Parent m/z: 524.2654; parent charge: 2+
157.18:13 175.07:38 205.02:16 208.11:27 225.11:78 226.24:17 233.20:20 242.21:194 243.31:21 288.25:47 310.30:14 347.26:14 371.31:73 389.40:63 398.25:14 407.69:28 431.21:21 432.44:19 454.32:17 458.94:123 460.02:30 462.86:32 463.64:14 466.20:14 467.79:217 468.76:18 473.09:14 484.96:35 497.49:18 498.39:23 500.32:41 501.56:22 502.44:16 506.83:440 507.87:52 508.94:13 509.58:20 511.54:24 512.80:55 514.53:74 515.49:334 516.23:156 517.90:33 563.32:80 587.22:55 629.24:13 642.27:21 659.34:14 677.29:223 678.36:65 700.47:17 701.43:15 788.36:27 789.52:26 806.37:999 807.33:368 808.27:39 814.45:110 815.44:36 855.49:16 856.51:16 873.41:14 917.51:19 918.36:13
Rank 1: LQENC[Propionamide]TIR (confidence 75%)
Peak identities:
157.18 13 ?
175.07 38 y1
205.02 16 ?
208.11 27 ?
225.11 78 b2-NH3
226.24 17 ?
233.20 20 ?
242.21 194 b2
243.31 21 ?
288.25 47 y2
310.30 14 ?
347.26 14 ?
371.31 73 ?
389.40 63 y3
398.25 14 ?
407.69 28 ?
431.21 21 ?
432.44 19 ?
454.32 17 ?
458.94 123 y7-H2O^2
460.02 30 ?
462.86 32 ?
463.64 14 ?
466.20 14 ?
467.79 217 y7^2
468.76 18 ?
473.09 14 ?
484.96 35 ?
497.49 18 ?
498.39 23 ?
500.32 41 ?
501.56 22 ?
502.44 16 ?
506.83 440 ?
507.87 52 ?
508.94 13 ?
509.58 20 ?
511.54 24 ?
512.80 55 ?
514.53 74 ?
515.49 334 precursor-H2O^2
516.23 156 precursor-NH3^2
517.90 33 ?
563.32 80 y4
587.22 55 ?
629.24 13 ?
642.27 21 b5-NH3
659.34 14 ?
677.29 223 y5
678.36 65 y5 13C
700.47 17 ?
701.43 15 ?
788.36 27 y6-H2O
789.52 26 ?
806.37 999 y6
807.33 368 y6 13C
808.27 39 ?
814.45 110 ?
815.44 36 ?
855.49 16 ?
856.51 16 ?
873.41 14 ?
917.51 19 ?
918.36 13 ?

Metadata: Origin (species): Magallana gigas. Sample conditions: material: gill mitochondria; extract: phosphoprotein-enriched mitochondrial proteins. Cleavage enzyme: trypsin. Fragmentation used: CID. Expect fragment mass errors of up to 0.5 m/z.